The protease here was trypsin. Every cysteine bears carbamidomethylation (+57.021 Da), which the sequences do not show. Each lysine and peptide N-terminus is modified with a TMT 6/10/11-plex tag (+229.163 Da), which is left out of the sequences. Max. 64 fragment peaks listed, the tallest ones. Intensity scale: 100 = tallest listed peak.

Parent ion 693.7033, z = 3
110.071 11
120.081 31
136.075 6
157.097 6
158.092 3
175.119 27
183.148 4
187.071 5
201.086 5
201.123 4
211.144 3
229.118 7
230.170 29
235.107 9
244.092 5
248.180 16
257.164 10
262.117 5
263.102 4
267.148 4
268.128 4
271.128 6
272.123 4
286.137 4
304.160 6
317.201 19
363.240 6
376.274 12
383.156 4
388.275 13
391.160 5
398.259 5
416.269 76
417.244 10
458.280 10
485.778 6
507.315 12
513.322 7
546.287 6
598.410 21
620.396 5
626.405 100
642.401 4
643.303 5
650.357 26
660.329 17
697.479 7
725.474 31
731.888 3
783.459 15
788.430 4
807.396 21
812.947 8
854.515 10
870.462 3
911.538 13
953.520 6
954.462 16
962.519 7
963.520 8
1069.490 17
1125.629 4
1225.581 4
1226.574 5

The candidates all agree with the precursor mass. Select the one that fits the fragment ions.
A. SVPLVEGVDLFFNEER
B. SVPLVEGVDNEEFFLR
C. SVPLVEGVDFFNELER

Best fit: C
Ion types: b and y; matched: 13 for A, 12 for B and 17 for C.

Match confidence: 99%
Identified fragments: 120.081 (Imm-F), 157.097 (internal GV), 158.092 (y1-NH3), 175.119 (y1), 183.148 (internal PL-CO), 187.071 (internal EG), 201.123 (internal VE-CO), 211.144 (internal PL), 229.118 (internal VE), 230.170 (tag ion), 235.107 (internal DF-CO), 244.092 (internal NE), 262.117 (internal FN), 263.102 (internal DF), 268.128 (internal VEG-H2O), 272.123 (internal GVD), 286.137 (internal VEG), 304.160 (y2), 317.201 (b1), 388.275 (a2), 391.160 (internal FNE), 398.259 (b2-H2O), 416.269 (b2), 417.244 (y3), 513.322 (b3), 546.287 (y4), 598.410 (a4), 626.405 (b4), 643.303 (y5-NH3), 660.329 (y5), 697.479 (a5), 725.474 (b5), 807.396 (y6), 854.515 (b6), 911.538 (b7), 954.462 (y7), 1069.490 (y8), 1125.629 (b9), 1225.581 (y10), 1226.574 (y10 13C)